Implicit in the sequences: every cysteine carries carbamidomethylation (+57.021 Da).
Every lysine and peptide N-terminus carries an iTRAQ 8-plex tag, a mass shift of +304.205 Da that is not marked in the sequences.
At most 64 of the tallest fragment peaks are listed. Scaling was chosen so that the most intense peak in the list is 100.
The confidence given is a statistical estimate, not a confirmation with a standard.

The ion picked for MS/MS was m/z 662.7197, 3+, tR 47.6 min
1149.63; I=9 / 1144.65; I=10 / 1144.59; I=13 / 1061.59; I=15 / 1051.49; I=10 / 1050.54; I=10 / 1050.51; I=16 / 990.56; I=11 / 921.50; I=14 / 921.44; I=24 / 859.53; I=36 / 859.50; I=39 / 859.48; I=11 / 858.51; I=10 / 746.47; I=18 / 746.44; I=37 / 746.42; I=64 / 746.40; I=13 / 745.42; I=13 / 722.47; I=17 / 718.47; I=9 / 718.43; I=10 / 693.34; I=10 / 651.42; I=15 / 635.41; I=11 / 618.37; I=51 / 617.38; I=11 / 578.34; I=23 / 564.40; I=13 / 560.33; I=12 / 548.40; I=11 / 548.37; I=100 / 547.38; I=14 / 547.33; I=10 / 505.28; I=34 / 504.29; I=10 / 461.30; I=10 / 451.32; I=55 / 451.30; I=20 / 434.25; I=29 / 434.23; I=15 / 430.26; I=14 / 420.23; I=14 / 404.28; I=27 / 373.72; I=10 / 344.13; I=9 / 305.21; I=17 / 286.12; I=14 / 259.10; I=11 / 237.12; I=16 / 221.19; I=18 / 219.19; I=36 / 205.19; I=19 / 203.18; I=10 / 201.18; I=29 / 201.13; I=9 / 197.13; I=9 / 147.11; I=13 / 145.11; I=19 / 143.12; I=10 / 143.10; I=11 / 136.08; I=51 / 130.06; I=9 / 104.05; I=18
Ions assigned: 104.05 immonium M; 136.08 immonium Y; 434.25 b1; 451.32 y1; 548.37 y2; 618.37 b3; 746.44 b4; 859.53 b5; 990.56 b6; 1061.59 b7; 1144.65 b8-H2O
Possible identities:
1. EALQLMATYLPK	firm
Matched intensity: 33%
Backbone bonds with an ion: 8 of 11
From protein: 26S proteasome non-ATPase regulatory subunit 1 (PSMD1, A0ABI7YI52)
Observed mass: 1985.137 Da
Order not fixed by the main ion series: A2-L3, T8-L10

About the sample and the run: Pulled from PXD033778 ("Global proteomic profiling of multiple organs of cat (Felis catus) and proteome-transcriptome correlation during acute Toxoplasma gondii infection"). Biological source: Felis catus. Digestion: trypsin. Measurements were performed with TripleTOF 5600 as the instrument.